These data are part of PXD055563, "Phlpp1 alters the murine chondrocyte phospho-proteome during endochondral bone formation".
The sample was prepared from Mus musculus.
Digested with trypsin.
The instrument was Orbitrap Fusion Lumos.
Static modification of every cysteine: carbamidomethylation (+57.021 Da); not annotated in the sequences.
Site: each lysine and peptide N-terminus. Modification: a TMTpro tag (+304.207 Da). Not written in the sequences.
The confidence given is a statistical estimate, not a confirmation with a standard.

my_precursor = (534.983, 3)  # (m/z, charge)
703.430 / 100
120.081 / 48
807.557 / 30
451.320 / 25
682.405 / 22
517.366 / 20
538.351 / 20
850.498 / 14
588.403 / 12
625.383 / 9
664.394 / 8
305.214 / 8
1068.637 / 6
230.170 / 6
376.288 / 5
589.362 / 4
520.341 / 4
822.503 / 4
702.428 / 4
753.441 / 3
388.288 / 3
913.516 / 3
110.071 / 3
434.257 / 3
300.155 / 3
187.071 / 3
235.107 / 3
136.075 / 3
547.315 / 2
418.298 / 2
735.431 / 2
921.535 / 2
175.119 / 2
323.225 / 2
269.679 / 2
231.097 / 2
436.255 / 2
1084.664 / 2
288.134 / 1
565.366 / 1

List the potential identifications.
VIADFAGSSK
Confidence in the match: 98%

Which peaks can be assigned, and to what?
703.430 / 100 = b4
120.081 / 48 = F immonium
807.557 / 30 = ?
451.320 / 25 = y1
682.405 / 22 = y4
517.366 / 20 = b2
538.351 / 20 = y2
850.498 / 14 = b5
588.403 / 12 = b3
625.383 / 9 = y3
664.394 / 8 = y4-H2O
305.214 / 8 = tag ion
1068.637 / 6 = ?
230.170 / 6 = ?
376.288 / 5 = a1
589.362 / 4 = ?
520.341 / 4 = y2-H2O
822.503 / 4 = a5
702.428 / 4 = ?
753.441 / 3 = y5
388.288 / 3 = ?
913.516 / 3 = ?
110.071 / 3 = ?
434.257 / 3 = ?
300.155 / 3 = int. IAD
187.071 / 3 = int. AD
235.107 / 3 = ?
136.075 / 3 = ?
547.315 / 2 = ?
418.298 / 2 = ?
735.431 / 2 = y5-H2O
921.535 / 2 = b6
175.119 / 2 = ?
323.225 / 2 = ?
269.679 / 2 = y2^2
231.097 / 2 = ?
436.255 / 2 = ?
1084.664 / 2 = ?
288.134 / 1 = ?
565.366 / 1 = ?

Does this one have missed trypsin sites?
Zero.

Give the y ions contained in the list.
y1, y2, y3, y4 and y5.

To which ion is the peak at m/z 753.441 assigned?
Peak m/z 753.441 -> y5: the last 5 residues (AGSSK), charge 1+.